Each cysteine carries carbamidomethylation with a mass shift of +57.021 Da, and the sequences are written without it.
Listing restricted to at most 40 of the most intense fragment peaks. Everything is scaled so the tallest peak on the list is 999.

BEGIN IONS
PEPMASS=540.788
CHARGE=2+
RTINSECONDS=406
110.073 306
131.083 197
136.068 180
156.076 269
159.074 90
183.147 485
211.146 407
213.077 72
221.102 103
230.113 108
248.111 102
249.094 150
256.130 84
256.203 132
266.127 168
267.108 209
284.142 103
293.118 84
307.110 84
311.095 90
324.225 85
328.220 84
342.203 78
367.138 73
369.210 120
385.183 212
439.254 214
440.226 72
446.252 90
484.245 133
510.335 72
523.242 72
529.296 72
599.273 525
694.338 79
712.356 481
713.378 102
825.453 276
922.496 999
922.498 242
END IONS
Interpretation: SAPLLDVTQH - 0.99
Intensity explained: 49%
Observed mass: 1079.561 Da
Specificity: one end was not made by the enzyme
Order not fixed by the main ion series: S1-A2, T8-Q9
Interpreted peaks:
156.08,y1
385.18,y3
484.25,y4
599.27,y5
712.36,y6
825.45,y7
922.50,y8
159.07,b2
256.13,b3
369.21,b4
267.11,y2-NH3
694.34,y6-H2O
131.08,a2
230.11,internal TQ
324.23,internal PLL
342.20,internal LLD
439.25,internal PLLD
110.07,imm(H)

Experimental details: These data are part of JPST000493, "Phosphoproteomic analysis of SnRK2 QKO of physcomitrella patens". Phosphopeptide analysis by LC-MS/MS on a TripleTOF 5600; identification with Mascot and label-free quantification with Skyline. Sample details: organism: Physcomitrella patens. Peptides were produced with trypsin as the protease. Tandem mass spectra were obtained on TripleTOF 5600.